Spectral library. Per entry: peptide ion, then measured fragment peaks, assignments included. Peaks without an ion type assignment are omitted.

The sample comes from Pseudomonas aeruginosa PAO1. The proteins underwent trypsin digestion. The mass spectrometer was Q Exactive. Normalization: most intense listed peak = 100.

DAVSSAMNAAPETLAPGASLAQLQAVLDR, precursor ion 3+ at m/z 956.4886
```
215.139/1.9 [int. TL]
226.117/10.4 [int. APG]
227.102/7.5 [int. PE]
286.139/9.6 [b_3+]
290.144/6.4 [y_2+]
297.156/1.9 [int. APGA]
310.139/11.1 [int. PET-H2O]
313.149/5.7 [int. PGAS]
328.148/9.0 [int. PET]
355.158/1.7 [b_4-H2O+]
373.170/3.6 [b_4+]
403.230/16.4 [y_3+]
441.235/4.1 [int. PETL]
442.191/3.8 [b_5-H2O+]
497.269/4.8 [int. PGASLA]
502.297/8.7 [y_4+]
512.270/11.5 [int. PETLA]
513.227/7.2 [b_6-H2O+]
531.238/8.1 [b_6+]
573.335/13.9 [y_5+]
644.267/2.0 [b_7-H2O+]
662.287/3.9 [b_7+]
684.372/1.7 [y_6-NH3+]
701.394/20.1 [y_6+]
710.893/3.5 [y_14-H2O++]
711.395/4.1 [y_14-NH3++]
719.903/42.1 [y_14++]
755.420/5.2 [y_15++]
814.476/15.0 [y_7+]
829.353/1.9 [b_9-H2O+]
830.334/3.5 [b_9-NH3+]
847.360/18.0 [b_9+]
900.389/5.0 [b_10-H2O+]
901.373/9.1 [b_10-NH3+]
918.397/19.8 [b_10+]
925.516/1.5 [y_8-NH3+]
942.536/24.0 [y_8+]
975.530/4.3 [y_19++]
1013.572/44.7 [y_9+]
1126.661/11.7 [y_10+]
1213.688/18.6 [y_11+]
1227.528/2.1 [b_13-H2O+]
1245.550/1.6 [b_13+]
1284.723/3.8 [y_12+]
1411.645/1.7 [b_15-H2O+]
1412.631/1.8 [b_15-NH3+]
1420.780/5.1 [y_14-H2O+]
1438.798/100.0 [y_14+]
1509.837/12.4 [y_15+]
1950.064/4.4 [y_19+]
```
Probability correct: 0.99

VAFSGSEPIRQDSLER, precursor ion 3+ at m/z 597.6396
```
143.118/26.1 [a_2+]
171.113/23.8 [b_2+]
175.119/9.7 [y_1+]
207.113/7.1 [int. FS-CO]
235.108/5.0 [int. FS]
318.180/3.2 [b_3+]
504.278/14.9 [y_4+]
548.793/1.9 [y_9-NH3++]
557.304/16.9 [y_9++]
621.826/4.0 [y_10++]
665.341/8.1 [y_11++]
684.849/1.6 [y_12-H2O++]
693.853/51.2 [y_12++]
728.364/4.4 [y_13-H2O++]
728.856/3.1 [y_13-NH3++]
737.368/89.9 [y_13++]
747.360/1.6 [y_6+]
801.899/5.3 [y_14-H2O++]
810.903/100.0 [y_14++]
837.416/3.1 [y_15-H2O++]
846.421/46.8 [y_15++]
886.444/1.6 [y_7-NH3+]
1096.576/5.2 [y_9-NH3+]
```
Probability correct: 0.99

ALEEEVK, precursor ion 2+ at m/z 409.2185
```
72.081/8.7 [immonium V]
84.045/1.4 [immonium E-H2O]
84.081/5.3 [immonium K-NH3]
86.097/82.7 [immonium L/I]
102.055/5.0 [immonium E]
129.102/9.6 [y_1-H2O+]
130.087/4.6 [y_1-NH3+]
147.113/13.9 [y_1+]
157.133/100.0 [a_2+]
185.128/23.9 [b_2+]
201.123/2.4 [int. EV-CO]
215.139/8.0 [int. LE-CO]
228.171/2.8 [y_2-H2O+]
229.118/1.0 [int. EV]
241.083/4.8 [int. EE-H2O]
243.133/6.5 [int. LE]
246.181/20.8 [y_2+]
259.092/6.2 [int. EE]
357.215/4.4 [y_3-H2O+]
370.123/6.5 [int. EEE-H2O]
373.700/4.8 [y_6++]
375.222/4.2 [y_3+]
388.135/11.4 [int. EEE]
486.256/3.1 [y_4-H2O+]
504.267/9.1 [y_4+]
615.299/7.7 [y_5-H2O+]
633.308/30.2 [y_5+]
746.392/2.2 [y_6+]
```
Probability correct: 0.99

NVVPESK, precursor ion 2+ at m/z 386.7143
```
70.066/41.4 [immonium P]
72.082/49.5 [immonium V]
84.045/8.4 [immonium E-H2O]
84.081/28.2 [immonium K-NH3]
87.056/11.5 [a_1+]
102.055/4.0 [immonium E]
129.102/67.2 [y_1-H2O+]
130.087/6.2 [y_1-NH3+]
147.113/10.0 [y_1+]
186.124/100.0 [a_2+]
214.119/35.5 [b_2+]
216.135/4.4 [y_2-H2O+]
230.625/8.7 [y_4++]
234.145/31.4 [y_2+]
296.196/1.7 [int. VVP]
313.187/6.8 [b_3+]
314.135/7.3 [int. PES]
326.173/2.5 [int. VPE]
329.698/2.2 [y_6++]
345.176/5.3 [y_3-H2O+]
363.189/4.6 [y_3+]
377.715/7.8 [prec-H2O++]
442.229/2.4 [y_4-H2O+]
460.238/53.8 [y_4+]
541.302/1.9 [y_5-H2O+]
559.309/25.3 [y_5+]
```
Probability correct: 0.99

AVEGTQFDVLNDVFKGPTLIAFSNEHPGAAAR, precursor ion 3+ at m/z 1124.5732
```
269.122/4.9 [int. GTQ-H2O]
282.143/5.1 [b_3-H2O+]
287.135/4.7 [int. GTQ]
300.155/8.2 [b_3+]
357.174/4.7 [b_4+]
391.157/5.1 [int. QFD]
416.177/6.0 [int. EGTQ]
440.212/8.7 [b_5-H2O+]
458.220/9.6 [b_5+]
505.245/16.1 [y_10++]
542.304/100.0 [y_6+]
568.273/7.4 [b_6-H2O+]
578.775/4.9 [y_11++]
586.282/25.1 [b_6+]
614.290/6.7 [y_12++]
670.836/6.3 [y_13++]
679.367/35.9 [y_7+]
733.346/5.5 [b_7+]
808.404/15.3 [y_8+]
826.430/5.6 [y_16++]
830.362/5.6 [b_8-H2O+]
848.375/9.6 [b_8+]
854.936/17.8 [y_17++]
918.987/6.9 [y_18++]
922.446/25.0 [y_9+]
929.447/6.7 [b_9-H2O+]
947.451/17.5 [b_9+]
992.521/24.0 [y_19++]
1009.474/42.6 [y_10+]
1042.066/21.4 [y_20++]
1060.525/6.2 [b_10+]
1099.571/15.9 [y_21++]
1118.563/6.6 [prec-H2O+++]
1118.876/7.6 [prec-NH3+++]
1156.570/86.6 [y_11+]
1213.141/44.8 [y_23++]
1227.584/84.1 [y_12+]
1262.652/22.2 [y_24++]
1320.181/42.3 [y_25++]
1340.659/33.4 [y_13+]
1393.714/43.7 [y_26++]
1449.227/9.0 [y_27-NH3++]
1449.739/17.6 [y_27-NH3++ isotope]
1457.747/7.7 [y_27++]
1528.273/6.9 [b_29++]
1536.786/22.3 [y_29++]
1601.323/8.5 [y_30++]
1651.845/17.7 [y_16+]
1708.876/57.1 [y_17+]
1984.002/14.3 [y_19+]
```
Probability correct: 0.99

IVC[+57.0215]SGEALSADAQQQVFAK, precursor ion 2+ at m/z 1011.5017
```
147.113/4.9 [y_1+]
185.165/16.5 [a_2+]
213.160/13.8 [b_2+]
218.150/11.0 [y_2+]
220.075/3.1 [int. C[+57.0215]S-CO]
248.070/10.5 [int. C[+57.0215]S]
258.109/4.2 [int. GEA]
260.106/6.1 [int. VC[+57.0215]]
274.104/3.3 [int. SGE]
287.081/4.9 [int. C[+57.0215]SG-H2O]
305.091/7.3 [int. C[+57.0215]SG]
345.139/5.7 [int. SGEA]
365.218/26.5 [y_3+]
373.191/17.3 [b_3+]
434.133/15.7 [int. C[+57.0215]SGE]
460.223/1.6 [b_4+]
464.287/14.6 [y_4+]
517.246/3.0 [b_5+]
575.320/1.5 [y_5-NH3+]
592.347/10.7 [y_5+]
646.288/6.8 [b_6+]
689.329/6.5 [a_7+]
699.312/6.1 [b_7-H2O+]
703.377/4.8 [y_6-NH3+]
717.323/20.9 [b_7+]
720.403/10.6 [y_6+]
802.418/3.0 [a_8+]
812.399/1.5 [b_8-H2O+]
830.408/8.8 [b_8+]
831.429/3.4 [y_7-NH3+]
848.459/8.5 [y_7+]
899.429/3.1 [b_9-H2O+]
902.478/1.6 [y_8-NH3+]
905.423/2.8 [y_17++]
917.436/1.3 [b_9+]
919.501/25.0 [y_8+]
1034.529/28.4 [y_9+]
1105.565/35.7 [y_10+]
1192.595/100.0 [y_11+]
1287.680/1.5 [y_12-H2O+]
1305.680/46.9 [y_12+]
1359.699/2.7 [y_13-NH3+]
1376.716/40.6 [y_13+]
1505.760/9.1 [y_14+]
1562.784/19.5 [y_15+]
1649.816/25.3 [y_16+]
1792.819/1.5 [y_17-NH3+]
1809.844/9.5 [y_17+]
```
Probability correct: 0.99